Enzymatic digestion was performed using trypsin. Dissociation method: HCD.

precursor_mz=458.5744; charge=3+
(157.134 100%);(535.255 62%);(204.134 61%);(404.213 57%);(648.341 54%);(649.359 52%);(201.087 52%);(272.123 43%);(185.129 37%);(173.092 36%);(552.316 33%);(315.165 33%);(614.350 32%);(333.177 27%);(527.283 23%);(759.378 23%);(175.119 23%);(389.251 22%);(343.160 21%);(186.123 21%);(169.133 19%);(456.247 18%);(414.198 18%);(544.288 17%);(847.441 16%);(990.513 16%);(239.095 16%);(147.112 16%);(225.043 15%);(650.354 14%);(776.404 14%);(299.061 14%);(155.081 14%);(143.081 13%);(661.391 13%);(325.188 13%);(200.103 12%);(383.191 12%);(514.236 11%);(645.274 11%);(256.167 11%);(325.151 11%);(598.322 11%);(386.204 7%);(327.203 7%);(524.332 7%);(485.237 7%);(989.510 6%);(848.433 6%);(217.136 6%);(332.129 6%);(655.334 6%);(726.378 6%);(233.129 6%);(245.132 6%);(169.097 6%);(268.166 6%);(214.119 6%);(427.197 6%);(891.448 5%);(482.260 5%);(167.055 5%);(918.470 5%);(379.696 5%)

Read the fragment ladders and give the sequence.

The precursor sits at m/z 458.5744 with charge 3+, so the neutral mass is 1372.701 Da.

y ladder as read from the C-terminus, with water plus a proton (19.018) as the base:
y1 147.112: +128.094 = K
y2 204.134: +57.022 = G
y3 333.177: +129.043 = E
y4 404.213: +71.036 = A
y5 535.255: +131.042 = M
y6 648.341: +113.086 = L/I
y7 776.404: +128.063 = Q
y8 847.441: +71.037 = A
y9 918.470: +71.029 = A
y10 989.510: +71.040 = A
Going from the last y ion to the whole peptide (MH+): 384.20 = a stretch of undetermined residues

b ladder as read from the N-terminus, with a proton (1.007) as the base:
b2 185.129: +184.122 = a gap that may be A + L/I (this step gives no order)
b3 256.167: +71.038 = A
b5 456.247: +200.080 = a gap that may be A + E (this step gives no order)
b6 527.283: +71.036 = A
b7 598.322: +71.039 = A
b8 726.378: +128.056 = Q

The complement of y 989.510 lies 129.04 from b 256.167: E

Sequence with mass gaps: (184.122 Da)AEAAAQLMAEGK. Leu and Ile weigh the same, so both are written L.

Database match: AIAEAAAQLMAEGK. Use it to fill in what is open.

- AI: calculated 184.121, observed 184.122
Calculated mass 1372.702 Da; observed 1372.701 Da.

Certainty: 0.99
Explained peaks: AA internal = 143.08, y1 = 147.11, a2 = 157.13, AE-CO internal = 173.09, b2 = 185.13, y2-H2O = 186.12, AQ internal = 200.10, AE internal = 201.09, y2 = 204.13, AAA internal = 214.12, LM-CO internal = 217.14, LM internal = 245.13, b3 = 256.17, AEA internal = 272.12, y3-H2O = 315.17, MAE internal = 332.13, y3 = 333.18, AEAA internal = 343.16, y7-H2O²⁺ = 379.70, y4-H2O = 386.20, y4 = 404.21, b5 = 456.25, b6 = 527.28, y5 = 535.26, b7 = 598.32, y6 = 648.34, b8 = 726.38, y7-NH3 = 759.38, y7 = 776.40, y8 = 847.44, y9 = 918.47, y10 = 989.51